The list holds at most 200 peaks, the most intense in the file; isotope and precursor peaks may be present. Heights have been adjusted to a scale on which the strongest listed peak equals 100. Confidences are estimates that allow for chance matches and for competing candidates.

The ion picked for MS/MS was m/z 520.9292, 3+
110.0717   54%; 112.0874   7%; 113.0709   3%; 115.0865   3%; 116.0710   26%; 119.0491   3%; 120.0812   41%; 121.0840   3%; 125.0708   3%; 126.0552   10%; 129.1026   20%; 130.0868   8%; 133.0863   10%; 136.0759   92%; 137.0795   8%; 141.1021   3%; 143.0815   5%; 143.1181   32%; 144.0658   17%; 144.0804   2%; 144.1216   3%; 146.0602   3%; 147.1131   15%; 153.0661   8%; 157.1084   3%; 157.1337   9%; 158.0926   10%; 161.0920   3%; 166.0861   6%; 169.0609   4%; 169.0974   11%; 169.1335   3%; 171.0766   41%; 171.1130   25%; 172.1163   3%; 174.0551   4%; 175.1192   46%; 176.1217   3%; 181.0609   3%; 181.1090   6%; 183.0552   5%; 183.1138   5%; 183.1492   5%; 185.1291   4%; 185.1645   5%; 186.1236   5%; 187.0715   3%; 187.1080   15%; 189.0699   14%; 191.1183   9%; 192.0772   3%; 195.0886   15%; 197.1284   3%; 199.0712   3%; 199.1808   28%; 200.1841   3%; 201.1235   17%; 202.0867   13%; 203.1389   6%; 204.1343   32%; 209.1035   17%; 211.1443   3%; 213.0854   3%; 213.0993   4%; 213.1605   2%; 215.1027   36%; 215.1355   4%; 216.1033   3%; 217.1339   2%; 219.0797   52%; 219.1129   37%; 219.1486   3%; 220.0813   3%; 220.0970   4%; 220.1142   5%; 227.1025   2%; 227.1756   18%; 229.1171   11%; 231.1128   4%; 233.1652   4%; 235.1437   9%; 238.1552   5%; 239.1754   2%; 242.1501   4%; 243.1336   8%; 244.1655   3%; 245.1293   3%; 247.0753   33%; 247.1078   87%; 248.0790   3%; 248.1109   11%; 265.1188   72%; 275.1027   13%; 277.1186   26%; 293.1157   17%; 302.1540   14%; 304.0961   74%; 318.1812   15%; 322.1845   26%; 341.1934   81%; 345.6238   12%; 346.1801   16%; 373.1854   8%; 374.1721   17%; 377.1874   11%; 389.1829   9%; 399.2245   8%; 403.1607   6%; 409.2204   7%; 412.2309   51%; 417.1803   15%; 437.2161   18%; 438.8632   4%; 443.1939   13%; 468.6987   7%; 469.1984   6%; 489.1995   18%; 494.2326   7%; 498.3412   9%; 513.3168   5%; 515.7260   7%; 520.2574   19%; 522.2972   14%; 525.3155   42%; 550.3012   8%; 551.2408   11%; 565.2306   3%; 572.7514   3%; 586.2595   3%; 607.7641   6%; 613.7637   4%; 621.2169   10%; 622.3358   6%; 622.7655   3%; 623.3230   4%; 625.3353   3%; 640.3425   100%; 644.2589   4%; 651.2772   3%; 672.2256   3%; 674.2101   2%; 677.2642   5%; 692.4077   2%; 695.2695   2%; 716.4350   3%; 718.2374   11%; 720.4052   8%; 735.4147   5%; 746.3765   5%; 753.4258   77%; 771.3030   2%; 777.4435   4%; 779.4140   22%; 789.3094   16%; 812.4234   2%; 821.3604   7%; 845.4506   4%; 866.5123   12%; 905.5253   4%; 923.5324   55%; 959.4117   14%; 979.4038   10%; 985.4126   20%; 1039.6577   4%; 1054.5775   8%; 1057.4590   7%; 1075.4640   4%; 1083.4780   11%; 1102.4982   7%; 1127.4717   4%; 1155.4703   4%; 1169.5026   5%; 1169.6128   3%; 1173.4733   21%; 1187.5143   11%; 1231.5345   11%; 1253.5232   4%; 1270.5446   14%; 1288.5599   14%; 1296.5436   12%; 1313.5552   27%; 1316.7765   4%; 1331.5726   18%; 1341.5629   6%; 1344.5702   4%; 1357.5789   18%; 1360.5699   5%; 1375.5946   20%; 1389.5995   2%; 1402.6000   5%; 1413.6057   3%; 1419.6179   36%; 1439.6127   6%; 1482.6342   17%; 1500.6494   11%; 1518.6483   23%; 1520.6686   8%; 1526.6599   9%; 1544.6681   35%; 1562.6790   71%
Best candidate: EYVDMGLIDIAHGK
How sure: 0.99
Could also be: none found
Mods: none
Theoretical neutral mass: 1559.7654 Da
Explained intensity: 35%
Observed mass: 1559.766 Da
Stretches of unproven order: E1-Y2, V3-D4
Ions assigned: imm(H) at 110.0717 | y1-H2O at 129.1026 | y1-NH3 at 130.0868 | imm(Y) at 136.0759 | imm(Y) 13C at 137.0795 | y1 at 147.1131 | y2-H2O at 186.1236 | y2-NH3 at 187.1080 | y2 at 204.1343 | a2 at 265.1188 | b2-H2O at 275.1027 | b2 at 293.1157 | internal MGL at 302.1540 | internal DMG at 304.0961 | y3 at 341.1934 | b3-H2O at 374.1721 | internal GLID at 399.2245 | y4 at 412.2309 | internal DMGL at 417.1803 | internal DIAH at 437.2161 | b4-H2O at 489.1995 | y5 at 525.3155 | y6-H2O at 622.3358 | y6 at 640.3425 | b6-H2O at 677.2642 | b6 at 695.2695 | y7-H2O at 735.4147 | y7 at 753.4258 | y8 at 866.5123 | y9-H2O at 905.5253 | y9 at 923.5324 | y10 at 1054.5775

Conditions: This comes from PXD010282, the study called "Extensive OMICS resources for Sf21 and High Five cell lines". Species in the dataset: Spodoptera frugiperda and Trichoplusia ni. Sample details: strain: Sf21; material: cells; extract: tryptic peptides, high pH reversed-phase prefractionated; method: MaxQuant Andromeda peak list, HCD FTMS. The digesting enzyme was trypsin. Charge deconvolution was applied to those fragments whose charge was readable.